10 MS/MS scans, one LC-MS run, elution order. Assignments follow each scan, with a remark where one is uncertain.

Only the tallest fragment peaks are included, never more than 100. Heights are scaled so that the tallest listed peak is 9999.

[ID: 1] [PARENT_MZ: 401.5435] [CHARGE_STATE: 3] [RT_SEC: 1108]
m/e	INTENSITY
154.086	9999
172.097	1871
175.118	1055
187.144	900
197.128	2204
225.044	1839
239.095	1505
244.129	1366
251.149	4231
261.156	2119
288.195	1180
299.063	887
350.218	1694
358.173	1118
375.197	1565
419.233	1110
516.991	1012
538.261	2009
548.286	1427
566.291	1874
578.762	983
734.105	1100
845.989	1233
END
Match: VLHSEVYNNK, 0.95
PTMs: none | Theoretical neutral mass: 1201.6091 Da | Observed mass: 1201.609 Da
Assigned peaks: 261.156 (y2), 375.197 (y3), 538.261 (y4), 350.218 (b3), 566.291 (b5), 244.129 (y2-NH3), 358.173 (y3-NH3), 548.286 (b5-H2O)

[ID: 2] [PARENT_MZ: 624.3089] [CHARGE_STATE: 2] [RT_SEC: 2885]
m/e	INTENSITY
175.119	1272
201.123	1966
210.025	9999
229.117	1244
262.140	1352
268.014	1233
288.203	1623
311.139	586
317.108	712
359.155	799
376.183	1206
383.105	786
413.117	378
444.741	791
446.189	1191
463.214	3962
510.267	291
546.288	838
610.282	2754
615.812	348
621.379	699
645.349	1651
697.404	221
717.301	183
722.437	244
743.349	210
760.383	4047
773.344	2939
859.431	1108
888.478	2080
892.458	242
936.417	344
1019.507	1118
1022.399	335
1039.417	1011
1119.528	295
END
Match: VEFSM[Oxidation]KFTSR, 0.40
Observed mass: 1246.603 Da
Assigned peaks: 175.119 (y1), 510.267 (y4), 1019.507 (y8), 229.117 (b2), 376.183 (b3), 463.214 (b4), 201.123 (a2)

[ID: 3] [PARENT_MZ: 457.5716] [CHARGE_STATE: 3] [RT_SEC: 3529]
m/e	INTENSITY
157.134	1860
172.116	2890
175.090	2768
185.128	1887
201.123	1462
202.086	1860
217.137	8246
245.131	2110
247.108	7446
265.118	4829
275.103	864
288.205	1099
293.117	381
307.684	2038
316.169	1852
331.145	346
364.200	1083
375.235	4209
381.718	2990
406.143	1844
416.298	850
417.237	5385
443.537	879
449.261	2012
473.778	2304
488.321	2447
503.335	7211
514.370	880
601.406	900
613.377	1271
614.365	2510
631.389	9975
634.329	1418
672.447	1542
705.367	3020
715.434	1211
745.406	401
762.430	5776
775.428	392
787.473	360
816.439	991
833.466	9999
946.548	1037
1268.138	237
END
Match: EYMIAMQSLRK isolated at M+1, 0.90
PTMs: none | Theoretical neutral mass: 1368.6894 Da | Observed mass: 1369.693 Da (M+1 peak)
Assigned peaks: 416.298 (y3), 503.335 (y4), 631.389 (y5), 762.430 (y6), 381.718 (y6^2), 833.466 (y7), 417.237 (y7^2), 946.548 (y8), 473.778 (y8^2), 293.117 (b2), 613.377 (y5-H2O), 614.365 (y5-NH3), 307.684 (y5-NH3^2), 745.406 (y6-NH3), 816.439 (y7-NH3), 275.103 (b2-H2O), 406.143 (b3-H2O), 265.118 (a2), 157.134 (internal IA-CO), 185.128 (internal IA), 201.123 (internal SL), 217.137 (internal MI-CO), 245.131 (internal MI), 316.169 (internal MIA), 331.145 (internal AMQ)

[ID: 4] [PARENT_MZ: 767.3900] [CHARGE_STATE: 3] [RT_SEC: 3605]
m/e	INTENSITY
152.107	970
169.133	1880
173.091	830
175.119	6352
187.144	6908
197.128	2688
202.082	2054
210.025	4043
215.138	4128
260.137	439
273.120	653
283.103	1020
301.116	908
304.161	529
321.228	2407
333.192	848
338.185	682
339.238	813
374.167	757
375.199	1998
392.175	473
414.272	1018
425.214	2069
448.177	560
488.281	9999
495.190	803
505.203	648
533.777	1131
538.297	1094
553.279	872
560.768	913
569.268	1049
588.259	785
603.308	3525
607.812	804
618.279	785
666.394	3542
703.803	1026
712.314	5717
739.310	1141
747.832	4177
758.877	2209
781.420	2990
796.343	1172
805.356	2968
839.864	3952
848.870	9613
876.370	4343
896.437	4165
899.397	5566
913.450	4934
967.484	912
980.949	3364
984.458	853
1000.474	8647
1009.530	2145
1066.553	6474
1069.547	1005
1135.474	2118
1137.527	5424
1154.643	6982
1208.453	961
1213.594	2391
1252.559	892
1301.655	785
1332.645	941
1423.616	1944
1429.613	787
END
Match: not identified
Observed mass: 2299.148 Da

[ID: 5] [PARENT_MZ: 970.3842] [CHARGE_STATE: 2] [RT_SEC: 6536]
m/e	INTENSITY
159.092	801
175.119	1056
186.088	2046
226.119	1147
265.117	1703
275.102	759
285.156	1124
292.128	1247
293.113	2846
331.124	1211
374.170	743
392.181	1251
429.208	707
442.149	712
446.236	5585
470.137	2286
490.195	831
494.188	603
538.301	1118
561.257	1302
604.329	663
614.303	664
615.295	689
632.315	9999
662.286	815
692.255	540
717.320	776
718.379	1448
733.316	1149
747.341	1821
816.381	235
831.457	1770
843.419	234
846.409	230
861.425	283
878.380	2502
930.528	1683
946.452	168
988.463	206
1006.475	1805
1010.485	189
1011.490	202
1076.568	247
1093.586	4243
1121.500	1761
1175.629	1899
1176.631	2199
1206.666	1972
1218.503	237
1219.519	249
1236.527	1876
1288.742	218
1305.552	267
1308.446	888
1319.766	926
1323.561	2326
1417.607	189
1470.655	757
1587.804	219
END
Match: no peptide assigned
Observed mass: 1938.754 Da

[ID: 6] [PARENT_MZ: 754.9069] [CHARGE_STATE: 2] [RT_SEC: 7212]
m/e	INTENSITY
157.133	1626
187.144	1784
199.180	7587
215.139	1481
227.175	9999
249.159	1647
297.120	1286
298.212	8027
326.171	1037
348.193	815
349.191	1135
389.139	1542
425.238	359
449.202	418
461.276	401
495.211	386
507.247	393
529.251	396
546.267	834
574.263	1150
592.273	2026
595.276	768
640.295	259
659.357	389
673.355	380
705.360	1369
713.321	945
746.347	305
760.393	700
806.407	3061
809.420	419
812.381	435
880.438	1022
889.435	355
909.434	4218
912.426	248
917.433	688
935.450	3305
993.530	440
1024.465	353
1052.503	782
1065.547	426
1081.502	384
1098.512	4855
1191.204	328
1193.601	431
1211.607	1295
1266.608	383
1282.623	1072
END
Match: no peptide assigned
Observed mass: 1507.799 Da

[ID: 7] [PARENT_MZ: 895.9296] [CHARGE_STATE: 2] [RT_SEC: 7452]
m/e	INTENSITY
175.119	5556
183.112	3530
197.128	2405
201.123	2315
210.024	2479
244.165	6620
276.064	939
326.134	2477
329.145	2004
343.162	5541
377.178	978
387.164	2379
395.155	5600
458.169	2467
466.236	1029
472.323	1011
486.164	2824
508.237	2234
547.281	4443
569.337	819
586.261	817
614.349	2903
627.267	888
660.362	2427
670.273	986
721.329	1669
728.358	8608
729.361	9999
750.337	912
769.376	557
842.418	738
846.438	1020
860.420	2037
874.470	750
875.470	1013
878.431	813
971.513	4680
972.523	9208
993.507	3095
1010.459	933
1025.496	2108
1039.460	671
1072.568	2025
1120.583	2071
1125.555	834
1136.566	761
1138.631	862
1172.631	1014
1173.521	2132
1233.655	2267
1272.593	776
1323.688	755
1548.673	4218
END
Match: no reliable match
Observed mass: 1789.845 Da

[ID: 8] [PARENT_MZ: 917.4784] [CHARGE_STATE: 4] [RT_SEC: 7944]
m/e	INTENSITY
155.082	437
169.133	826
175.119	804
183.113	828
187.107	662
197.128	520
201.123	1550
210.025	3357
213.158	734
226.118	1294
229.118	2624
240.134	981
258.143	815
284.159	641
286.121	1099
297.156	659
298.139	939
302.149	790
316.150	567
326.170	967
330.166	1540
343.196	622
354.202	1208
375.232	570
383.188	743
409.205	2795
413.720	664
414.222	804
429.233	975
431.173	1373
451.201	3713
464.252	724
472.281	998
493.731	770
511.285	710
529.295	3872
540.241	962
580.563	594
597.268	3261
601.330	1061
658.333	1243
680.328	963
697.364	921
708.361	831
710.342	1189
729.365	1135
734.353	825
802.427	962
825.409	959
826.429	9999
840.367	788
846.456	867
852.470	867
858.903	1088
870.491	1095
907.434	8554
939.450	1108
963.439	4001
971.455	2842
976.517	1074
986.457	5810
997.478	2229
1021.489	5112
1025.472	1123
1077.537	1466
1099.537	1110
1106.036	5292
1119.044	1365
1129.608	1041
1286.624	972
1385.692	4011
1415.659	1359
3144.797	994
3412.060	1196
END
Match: not identified
Observed mass: 3665.884 Da

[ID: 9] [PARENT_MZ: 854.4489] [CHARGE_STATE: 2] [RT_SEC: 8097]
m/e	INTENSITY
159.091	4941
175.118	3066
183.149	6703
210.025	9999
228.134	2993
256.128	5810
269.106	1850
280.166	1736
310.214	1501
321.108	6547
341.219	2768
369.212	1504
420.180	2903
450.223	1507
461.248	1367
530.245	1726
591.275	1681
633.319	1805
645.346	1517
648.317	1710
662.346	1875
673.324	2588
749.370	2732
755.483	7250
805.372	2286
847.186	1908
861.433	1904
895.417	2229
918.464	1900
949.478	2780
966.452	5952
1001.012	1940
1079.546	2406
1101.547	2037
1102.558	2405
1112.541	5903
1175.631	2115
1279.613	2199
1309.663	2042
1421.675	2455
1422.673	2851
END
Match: no confident match
Observed mass: 1706.883 Da

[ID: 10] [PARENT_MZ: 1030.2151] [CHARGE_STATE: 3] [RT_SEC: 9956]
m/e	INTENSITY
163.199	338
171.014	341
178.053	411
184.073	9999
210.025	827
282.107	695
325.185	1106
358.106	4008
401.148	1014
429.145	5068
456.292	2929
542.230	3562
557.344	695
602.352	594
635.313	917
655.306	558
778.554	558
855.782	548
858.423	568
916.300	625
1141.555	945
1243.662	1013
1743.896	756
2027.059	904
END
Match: not identified
Observed mass: 3087.623 Da

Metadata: The specimen is from Salmo salar. Sample conditions: material: blood plasma. Protease: trypsin. Instrument used: Q Exactive.